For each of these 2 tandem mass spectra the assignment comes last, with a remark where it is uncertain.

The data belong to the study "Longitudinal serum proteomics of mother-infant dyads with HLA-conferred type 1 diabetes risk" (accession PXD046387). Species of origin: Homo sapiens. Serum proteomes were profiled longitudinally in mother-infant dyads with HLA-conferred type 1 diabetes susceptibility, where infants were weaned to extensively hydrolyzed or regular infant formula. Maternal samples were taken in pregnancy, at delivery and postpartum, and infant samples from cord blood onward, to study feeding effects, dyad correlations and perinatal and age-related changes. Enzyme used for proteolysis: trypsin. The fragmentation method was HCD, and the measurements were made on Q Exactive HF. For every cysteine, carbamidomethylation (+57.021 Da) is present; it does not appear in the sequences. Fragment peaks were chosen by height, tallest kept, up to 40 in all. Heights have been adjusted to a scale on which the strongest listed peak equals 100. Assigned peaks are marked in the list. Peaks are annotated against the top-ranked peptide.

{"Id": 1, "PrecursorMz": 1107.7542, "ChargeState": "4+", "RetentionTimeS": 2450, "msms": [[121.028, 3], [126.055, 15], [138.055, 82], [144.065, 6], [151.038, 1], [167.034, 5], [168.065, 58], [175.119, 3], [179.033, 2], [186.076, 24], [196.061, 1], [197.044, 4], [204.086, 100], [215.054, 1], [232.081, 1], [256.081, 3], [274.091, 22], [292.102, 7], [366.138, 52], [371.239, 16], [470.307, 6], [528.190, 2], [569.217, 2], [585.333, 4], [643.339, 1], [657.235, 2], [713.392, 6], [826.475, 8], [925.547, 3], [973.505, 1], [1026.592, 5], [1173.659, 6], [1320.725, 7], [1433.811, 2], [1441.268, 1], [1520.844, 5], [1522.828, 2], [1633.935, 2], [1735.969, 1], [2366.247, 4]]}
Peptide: unassigned

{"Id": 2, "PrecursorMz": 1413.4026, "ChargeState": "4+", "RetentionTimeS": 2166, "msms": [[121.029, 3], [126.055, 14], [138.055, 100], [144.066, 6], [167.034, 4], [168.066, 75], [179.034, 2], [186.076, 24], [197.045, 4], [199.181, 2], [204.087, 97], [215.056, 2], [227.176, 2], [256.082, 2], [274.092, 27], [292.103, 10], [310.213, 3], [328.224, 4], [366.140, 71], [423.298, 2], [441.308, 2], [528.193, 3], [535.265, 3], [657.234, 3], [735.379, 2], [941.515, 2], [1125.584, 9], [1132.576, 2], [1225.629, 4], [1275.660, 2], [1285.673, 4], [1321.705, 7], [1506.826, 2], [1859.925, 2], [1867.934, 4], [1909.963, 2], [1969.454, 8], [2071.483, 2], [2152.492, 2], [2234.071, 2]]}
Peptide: unknown